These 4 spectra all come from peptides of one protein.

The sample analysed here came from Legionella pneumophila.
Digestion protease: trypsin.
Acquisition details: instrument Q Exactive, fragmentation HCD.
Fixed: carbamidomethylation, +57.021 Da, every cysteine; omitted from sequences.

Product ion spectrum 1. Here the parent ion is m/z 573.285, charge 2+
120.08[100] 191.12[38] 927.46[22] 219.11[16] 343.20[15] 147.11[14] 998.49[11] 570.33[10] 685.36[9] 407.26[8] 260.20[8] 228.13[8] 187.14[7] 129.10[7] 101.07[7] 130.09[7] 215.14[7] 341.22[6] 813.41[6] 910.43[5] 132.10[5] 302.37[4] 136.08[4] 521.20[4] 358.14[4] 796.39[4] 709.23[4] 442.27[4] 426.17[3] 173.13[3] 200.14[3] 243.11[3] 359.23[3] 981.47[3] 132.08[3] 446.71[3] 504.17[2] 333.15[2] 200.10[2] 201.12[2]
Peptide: FANQDYFLK (99%)
Marked peaks: imm. F 120.08, a2 191.12, y7 927.46, b2 219.11, y1 147.11, y8 998.49, y4 570.33, y5 685.36, y3 407.26, y2 260.20, y1-18 129.10, imm. Q 101.07, y1-17 130.09, y6 813.41, y7-17 910.43, imm. Y 136.08, internal-NQDY 521.20, internal-NQD 358.14, y6-17 796.39, internal-DYF 426.17, internal-NQ 243.11, y8-17 981.47, b3 333.15

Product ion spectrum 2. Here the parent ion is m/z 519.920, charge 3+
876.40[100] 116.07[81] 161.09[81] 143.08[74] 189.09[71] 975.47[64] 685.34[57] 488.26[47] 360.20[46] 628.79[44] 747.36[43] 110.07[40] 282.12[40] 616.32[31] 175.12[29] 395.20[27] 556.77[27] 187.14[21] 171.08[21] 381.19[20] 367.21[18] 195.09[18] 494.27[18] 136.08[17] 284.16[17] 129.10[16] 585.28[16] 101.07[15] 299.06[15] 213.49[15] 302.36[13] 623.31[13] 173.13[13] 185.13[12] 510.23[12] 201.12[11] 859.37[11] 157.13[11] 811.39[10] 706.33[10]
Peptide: STLSGHVEMQQGQR (99%)
Marked peaks: y7 876.40, a2 161.09, b2 189.09, y8 975.47, y12^2 685.34, y4 488.26, y3 360.20, y11^2 628.79, y6 747.36, imm. H 110.07, internal-SGH 282.12, y5 616.32, y1 175.12, internal-LSGH 395.20, y9^2 556.77, b2-18 171.08, internal-SGHV 381.19, internal-GH 195.09, b3-18 284.16, y10^2 585.28, imm. Q 101.07, internal-LS-28 173.13, internal-LS 201.12, y7-17 859.37, b8 811.39

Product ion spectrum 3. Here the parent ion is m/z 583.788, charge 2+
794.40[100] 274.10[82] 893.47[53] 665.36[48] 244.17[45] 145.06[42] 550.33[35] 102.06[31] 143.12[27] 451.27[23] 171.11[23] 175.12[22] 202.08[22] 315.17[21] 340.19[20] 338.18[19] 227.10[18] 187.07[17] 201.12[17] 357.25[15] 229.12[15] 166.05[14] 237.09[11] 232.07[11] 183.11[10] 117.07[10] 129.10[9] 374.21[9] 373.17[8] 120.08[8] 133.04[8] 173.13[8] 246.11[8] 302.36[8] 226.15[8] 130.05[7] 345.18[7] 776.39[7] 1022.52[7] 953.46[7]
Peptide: SGEVEDVLYR (99%)
Marked peaks: y6 794.40, b3 274.10, y7 893.47, y5 665.36, b2 145.06, y4 550.33, imm. E 102.06, y3 451.27, y1 175.12, y2 338.18, internal-GE 187.07, internal-EV-28 201.12, internal-EV 229.12, a2 117.07, b4 373.17, a3 246.11, a4 345.18, y6-18 776.39, y8 1022.52

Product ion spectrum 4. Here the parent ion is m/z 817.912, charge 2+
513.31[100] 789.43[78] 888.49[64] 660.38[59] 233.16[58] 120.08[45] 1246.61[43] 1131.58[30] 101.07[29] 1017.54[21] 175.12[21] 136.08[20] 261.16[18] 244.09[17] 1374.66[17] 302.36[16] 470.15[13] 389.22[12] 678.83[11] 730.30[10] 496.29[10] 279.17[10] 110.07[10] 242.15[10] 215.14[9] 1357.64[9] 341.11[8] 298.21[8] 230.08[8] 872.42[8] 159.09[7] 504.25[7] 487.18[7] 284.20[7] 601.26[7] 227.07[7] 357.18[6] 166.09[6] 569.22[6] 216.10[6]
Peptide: FLQDNEVEFPQIR (99%)
Marked peaks: y4 513.31, y6 789.43, y7 888.49, y5 660.38, a2 233.16, imm. F 120.08, y10 1246.61, y9 1131.58, imm. Q 101.07, y8 1017.54, y1 175.12, b2 261.16, internal-QD 244.09, y11 1374.66, b3 389.22, y11-18^2 678.83, b6-17 730.30, y4-17 496.29, internal-LQ 242.15, y11-17 1357.64, internal-DN 230.08, b4 504.25, internal-QDNE 487.18, b5-17 601.26, internal-LQD 357.18, internal-QD-28 216.10

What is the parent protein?
LPS-assembly protein LptD (lptD, Q5ZYR4).

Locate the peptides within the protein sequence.
STLSGHVEMQQGQR (96-109), SGEVEDVLYR (158-167), FANQDYFLK (189-197), FLQDNEVEFPQIR (331-343).

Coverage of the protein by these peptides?
5% (46 of 839 residues).